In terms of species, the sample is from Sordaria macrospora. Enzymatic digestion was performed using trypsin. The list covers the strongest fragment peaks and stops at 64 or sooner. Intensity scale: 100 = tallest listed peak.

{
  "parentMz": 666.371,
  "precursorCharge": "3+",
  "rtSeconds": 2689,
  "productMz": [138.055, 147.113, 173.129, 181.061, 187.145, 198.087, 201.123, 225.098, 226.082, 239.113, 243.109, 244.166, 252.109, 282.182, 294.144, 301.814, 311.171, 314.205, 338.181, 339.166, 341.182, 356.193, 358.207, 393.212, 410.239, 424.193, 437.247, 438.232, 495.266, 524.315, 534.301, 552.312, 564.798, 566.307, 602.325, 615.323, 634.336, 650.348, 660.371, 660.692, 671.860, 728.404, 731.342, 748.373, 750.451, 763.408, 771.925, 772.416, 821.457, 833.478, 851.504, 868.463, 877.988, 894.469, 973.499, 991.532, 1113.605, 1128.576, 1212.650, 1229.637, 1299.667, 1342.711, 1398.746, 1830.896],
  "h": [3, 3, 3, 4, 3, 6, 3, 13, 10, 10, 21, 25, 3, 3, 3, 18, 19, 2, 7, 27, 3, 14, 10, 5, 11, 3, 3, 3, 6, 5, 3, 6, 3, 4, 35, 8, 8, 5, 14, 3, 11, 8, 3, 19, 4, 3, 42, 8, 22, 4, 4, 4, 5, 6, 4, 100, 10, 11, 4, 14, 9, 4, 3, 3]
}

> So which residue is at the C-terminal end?
K = lysine.

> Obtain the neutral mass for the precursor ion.
1996.091 Da, found by subtracting 1.00728 from the m/z and multiplying the difference by 3.

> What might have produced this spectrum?
#1 QNLVSIITHPNITAHNPK [almost certain, 99%]

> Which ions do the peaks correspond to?
- 147.113: y1
- 173.129: internal SI-CO
- 201.123: internal SI
- 225.098: b2-H2O
- 226.082: b2-NH3
- 239.113: internal TH
- 243.109: b2
- 244.166: y2
- 252.109: internal HN
- 314.205: internal SII
- 338.181: b3-H2O
- 339.166: b3-NH3
- 341.182: y3-NH3
- 356.193: b3
- 358.207: y3
- 424.193: internal TAHN
- 437.247: b4-H2O
- 438.232: b4-NH3
- 495.266: y4
- 552.312: b10++
- 564.798: y10++
- 566.307: y5
- 615.323: y11++
- 660.371: parent-H2O+++
- 660.692: parent-NH3+++
- 671.860: y12++
- 728.404: y13++
- 750.451: b7-H2O
- 763.408: y7-NH3
- 771.925: y14++
- 821.457: y15++
- 851.504: b8-H2O
- 868.463: b16-H2O++
- 877.988: y16++
- 894.469: y8
- 991.532: y9
- 1128.576: y10
- 1229.637: y11
- 1342.711: y12

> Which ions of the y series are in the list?
y1, y2, y3, y4, y5, y8, y9, y10, y11, y12, y13, y14, y15 and y16.

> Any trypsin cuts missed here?
The peptide contains none.